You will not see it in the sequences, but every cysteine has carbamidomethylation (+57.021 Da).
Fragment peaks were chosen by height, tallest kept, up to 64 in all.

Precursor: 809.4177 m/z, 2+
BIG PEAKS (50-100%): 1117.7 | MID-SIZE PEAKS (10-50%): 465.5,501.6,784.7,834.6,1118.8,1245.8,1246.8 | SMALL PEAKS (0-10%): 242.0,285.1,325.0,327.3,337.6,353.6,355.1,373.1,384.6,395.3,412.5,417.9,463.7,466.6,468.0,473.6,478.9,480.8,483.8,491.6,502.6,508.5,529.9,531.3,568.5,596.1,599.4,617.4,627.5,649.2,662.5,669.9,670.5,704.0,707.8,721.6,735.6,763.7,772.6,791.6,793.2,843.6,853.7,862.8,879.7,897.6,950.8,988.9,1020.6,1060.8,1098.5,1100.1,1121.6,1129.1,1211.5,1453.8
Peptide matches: {"ASTIQPADITEGTWK": "good, 90%"}
Modified residues: none
Molecular formula: C71H112N18O25
Monoisotopic mass: 1616.8046 Da
Share of listed intensity explained: 53%
Cleavages seen: 6 of 14
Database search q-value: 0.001
Taxon: Streptomyces lividans
Matched peaks:
- 491.6: y4+
- 721.6: y6+ +TE
- 834.6: y7+ +I
- 417.9: y7++
- 1020.6: y9+ +AD
- 1117.7: y10+ +P
- 1245.8: y11+ +Q
- 501.6: b5+
- 784.7: b8+ +PAD
- 897.6: b9+ +I
- 879.7: b9-H2O+
- 1453.8: b14-H2O+
- 1118.8: y10+ isotope
- 1246.8: y11+ isotope

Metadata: Source species: Streptomyces lividans TK24. Culture supernatant filtered, proteins precipitated with TCA/acetone; in-solution digestion (MM, MMCAS) or in-gel digestion (NB, Ph); peptides analysed on Orbitrap Q Exactive / LTQ Orbitrap Velos. Proteolysis was carried out with trypsin. The peptide ions were fragmented by CID. Low-resolution MS/MS; allow 0.5 m/z on fragment masses.